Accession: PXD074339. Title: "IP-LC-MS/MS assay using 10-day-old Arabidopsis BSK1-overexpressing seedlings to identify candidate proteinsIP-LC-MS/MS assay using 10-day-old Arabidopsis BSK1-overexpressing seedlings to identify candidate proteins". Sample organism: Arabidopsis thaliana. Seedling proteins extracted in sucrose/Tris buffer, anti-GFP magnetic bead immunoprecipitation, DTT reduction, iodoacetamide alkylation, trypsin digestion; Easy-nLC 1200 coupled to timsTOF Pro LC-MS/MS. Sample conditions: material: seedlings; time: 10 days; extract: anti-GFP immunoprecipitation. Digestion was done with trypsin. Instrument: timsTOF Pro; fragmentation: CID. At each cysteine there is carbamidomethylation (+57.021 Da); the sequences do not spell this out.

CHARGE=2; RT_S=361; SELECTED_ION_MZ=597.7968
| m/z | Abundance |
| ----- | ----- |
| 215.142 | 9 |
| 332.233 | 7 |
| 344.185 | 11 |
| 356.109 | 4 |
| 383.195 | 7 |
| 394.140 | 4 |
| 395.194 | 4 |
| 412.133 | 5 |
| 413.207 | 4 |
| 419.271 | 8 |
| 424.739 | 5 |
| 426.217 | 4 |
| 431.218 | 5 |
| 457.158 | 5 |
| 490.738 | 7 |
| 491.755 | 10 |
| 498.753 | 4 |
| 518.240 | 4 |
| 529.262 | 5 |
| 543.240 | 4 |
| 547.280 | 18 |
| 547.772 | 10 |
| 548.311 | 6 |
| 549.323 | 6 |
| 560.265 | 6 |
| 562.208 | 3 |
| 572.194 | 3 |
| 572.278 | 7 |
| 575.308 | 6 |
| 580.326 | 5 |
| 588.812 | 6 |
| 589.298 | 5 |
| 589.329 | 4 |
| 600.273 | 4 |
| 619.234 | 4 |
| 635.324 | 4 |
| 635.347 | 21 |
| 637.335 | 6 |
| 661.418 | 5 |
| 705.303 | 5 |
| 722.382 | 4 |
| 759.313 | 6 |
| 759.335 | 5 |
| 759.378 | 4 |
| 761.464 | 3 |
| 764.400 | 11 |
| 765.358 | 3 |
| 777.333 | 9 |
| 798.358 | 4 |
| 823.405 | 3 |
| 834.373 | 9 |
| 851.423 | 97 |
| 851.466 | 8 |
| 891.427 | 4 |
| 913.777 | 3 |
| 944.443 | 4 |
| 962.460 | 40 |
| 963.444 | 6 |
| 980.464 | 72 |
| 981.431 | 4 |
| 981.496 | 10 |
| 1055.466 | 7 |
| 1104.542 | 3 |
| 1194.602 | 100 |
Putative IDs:
1) TLESESESKGK, near certain
PTMs: none
Formula: C48H83N13O22
Theoretical neutral mass: 1193.5776 Da
Error: +1.2 ppm
Intensity explained: 64%
Cleavages seen: 8 of 10
Identified fragments: b2 (215.142), y3 (332.233), b3 (344.185), b4-H2O (413.207), y4 (419.271), y8++ (426.217), b4 (431.218), y9++ (490.738), y10++ (547.280), y5 (548.311), b5 (560.265), precursor-NH3++ (589.298), y6 (635.347), y8 (851.423), y9-H2O (962.460), y9-NH3 (963.444), y9 (980.464), precursor (1194.602)